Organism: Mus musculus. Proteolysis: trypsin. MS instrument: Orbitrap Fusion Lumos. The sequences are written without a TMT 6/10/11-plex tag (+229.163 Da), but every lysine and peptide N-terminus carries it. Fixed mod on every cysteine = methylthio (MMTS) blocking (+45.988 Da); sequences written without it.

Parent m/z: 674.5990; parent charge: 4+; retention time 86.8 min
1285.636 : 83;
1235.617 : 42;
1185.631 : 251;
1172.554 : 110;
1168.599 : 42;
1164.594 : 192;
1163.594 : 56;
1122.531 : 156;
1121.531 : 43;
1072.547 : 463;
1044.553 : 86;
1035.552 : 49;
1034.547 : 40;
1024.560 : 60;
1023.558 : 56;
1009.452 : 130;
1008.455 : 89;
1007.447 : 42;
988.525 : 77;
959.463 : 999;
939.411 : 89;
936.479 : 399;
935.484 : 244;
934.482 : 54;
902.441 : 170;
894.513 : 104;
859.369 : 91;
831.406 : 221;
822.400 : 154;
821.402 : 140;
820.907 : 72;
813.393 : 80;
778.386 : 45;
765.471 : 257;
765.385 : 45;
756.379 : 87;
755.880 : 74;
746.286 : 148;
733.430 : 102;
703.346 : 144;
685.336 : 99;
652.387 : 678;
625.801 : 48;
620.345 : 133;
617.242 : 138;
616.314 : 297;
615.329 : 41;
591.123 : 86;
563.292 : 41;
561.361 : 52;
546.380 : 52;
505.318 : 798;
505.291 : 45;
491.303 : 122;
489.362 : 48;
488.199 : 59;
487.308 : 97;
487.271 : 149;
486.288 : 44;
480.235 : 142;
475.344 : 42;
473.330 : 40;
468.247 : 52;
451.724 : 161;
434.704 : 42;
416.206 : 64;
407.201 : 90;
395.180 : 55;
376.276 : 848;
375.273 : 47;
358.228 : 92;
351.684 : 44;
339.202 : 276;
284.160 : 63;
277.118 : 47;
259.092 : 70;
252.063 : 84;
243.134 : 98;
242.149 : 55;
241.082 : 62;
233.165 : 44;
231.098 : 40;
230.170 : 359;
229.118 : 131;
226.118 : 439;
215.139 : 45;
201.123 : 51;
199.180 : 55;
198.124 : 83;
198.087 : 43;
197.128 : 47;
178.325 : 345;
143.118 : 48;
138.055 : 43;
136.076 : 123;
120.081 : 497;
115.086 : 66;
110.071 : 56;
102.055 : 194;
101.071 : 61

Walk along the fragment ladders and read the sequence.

The precursor at m/z 674.5990, charge 4+, has a neutral mass of 2694.367 Da.

The y-ion series, read from the C-terminus, with a start of 19.018 (water plus a proton):
y1 376.276: +357.258 = K(+229.16)
y2 505.318: +129.042 = E
y3 652.387: +147.069 = F
y4 765.471: +113.084 = L/I
y5 894.513: +129.042 = E
y6 1023.558: +129.045 = E
y7 1172.554: +148.996 = C(+45.99)
y8 1285.636: +113.082 = L/I
Last y ion to whole peptide (MH+): 1409.74 = an unresolved gap

b ladder from the N-terminus, baseline proton = 1.007:
b1 358.228: +357.221 = Q with the terminal +229.16
b2 487.271: +129.043 = E
b3 616.314: +129.043 = E
b4 703.346: +87.032 = S
b5 831.406: +128.060 = Q
b6 902.441: +71.035 = A
b7 959.463: +57.022 = G
b8 1072.547: +113.084 = L/I
b9 1185.631: +113.084 = L/I

From b 1185.631, y 1285.636 and the neutral mass: 225.11 = a gap, perhaps P + Q

So far the sequence reads QEESQAGLL{225.11}LCEELFEK, with masses in place of the unread parts. Each L may be isoleucine.

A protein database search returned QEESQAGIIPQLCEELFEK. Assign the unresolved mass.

225.11: PQ, 225.111 by calculation
Its calculated mass is 2694.365 Da, and the precursor gives 2694.367.

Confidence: 99%
Ion assignments: y1 = 376.28, y2 = 505.32, y3 = 652.39, y4 = 765.47, y5 = 894.51, y6 = 1023.56, y7 = 1172.55, y8 = 1285.64, y10++ = 755.88, b1 = 358.23, b2 = 487.27, b3 = 616.31, b4 = 703.35, b5 = 831.41, b6 = 902.44, b7 = 959.46, b8 = 1072.55, b9 = 1185.63, y2-H2O = 487.31, b4-H2O = 685.34, b5-H2O = 813.39, b9-NH3 = 1168.60, a8 = 1044.55, internal PQ-CO = 198.12, internal EL-CO = 215.14, internal PQ = 226.12, internal EE-CO = 231.10, internal EE-H2O = 241.08, internal QL = 242.15, internal EL = 243.13, internal EE = 259.09, internal FE = 277.12, internal IPQ = 339.20, internal PQLC = 488.20, internal PQLCE = 617.24, internal PQLCEE = 746.29, immonium Q = 101.07, immonium E = 102.06, immonium F = 120.08, whole tag = 230.17, y10++ isotope = 756.38, y6 isotope = 1024.56